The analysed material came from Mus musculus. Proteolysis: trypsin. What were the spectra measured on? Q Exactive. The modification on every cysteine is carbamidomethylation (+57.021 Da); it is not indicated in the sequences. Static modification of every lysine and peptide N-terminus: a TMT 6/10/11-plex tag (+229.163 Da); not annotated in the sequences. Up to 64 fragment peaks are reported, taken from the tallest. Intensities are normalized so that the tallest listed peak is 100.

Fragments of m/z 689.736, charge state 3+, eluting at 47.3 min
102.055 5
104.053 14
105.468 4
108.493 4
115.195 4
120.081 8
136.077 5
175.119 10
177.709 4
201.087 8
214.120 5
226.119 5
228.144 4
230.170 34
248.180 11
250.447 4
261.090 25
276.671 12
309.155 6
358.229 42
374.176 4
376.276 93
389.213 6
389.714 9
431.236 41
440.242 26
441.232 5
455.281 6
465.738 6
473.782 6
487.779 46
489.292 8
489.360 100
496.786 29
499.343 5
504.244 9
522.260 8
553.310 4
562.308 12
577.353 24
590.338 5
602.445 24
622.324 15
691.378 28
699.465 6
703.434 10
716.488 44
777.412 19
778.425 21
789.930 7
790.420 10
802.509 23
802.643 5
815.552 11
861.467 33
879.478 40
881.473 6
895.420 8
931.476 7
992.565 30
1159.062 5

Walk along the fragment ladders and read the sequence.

Precursor record: m/z 689.736 | charge 3+ | neutral mass 2066.186 Da.

y series, read from the C-terminus, starting from water plus a proton (19.018):
y1 376.276: +357.258 = K(+229.16)
y2 489.360: +113.084 = L/I
y3 602.445: +113.085 = L/I
y4 716.488: +114.043 = N
y5 815.552: +99.064 = V
Spacing between the final y ion and MH+: 1251.64 = residues not identified by this step

b series, reading in from the N-terminus, initial value a proton (1.007):
b1 358.229: +357.222 = Q with the terminal +229.16
b2 455.281: +97.052 = P
b 778.425: +323.144 = a gap, perhaps H + W
b 879.478: +101.053 = T
b 992.565: +113.087 = L/I

Across the two ladders, b 992.565 to the complement of y 815.552: 260.08 = a gap, perhaps E + M

Combined: QP(323.144 Da)TL(260.08 Da)VNLLK. These steps give only the mass of each gap. L = Leu or Ile.

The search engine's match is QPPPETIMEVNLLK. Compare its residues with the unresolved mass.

The gap of 323.144 is PPE, calculated 323.148.
The gap of 260.08 is ME, calculated 260.083.
The peptide's calculated mass is 2066.185 Da.

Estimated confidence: 99%
Ion assignments:
376.276 → y(1)
489.360 → y(2)
602.445 → y(3)
716.488 → y(4)
815.552 → y(5)
358.229 → b(1)
455.281 → b(2)
778.425 → b(5)
879.478 → b(6)
992.565 → b(7)
699.465 → y(4)-NH3
861.467 → b(6)-H2O
214.120 → int. VN
261.090 → int. ME
374.176 → int. IME
441.232 → int. PETI
522.260 → int. PPPET
102.055 → immonium E
104.053 → immonium M
230.170 → tag ion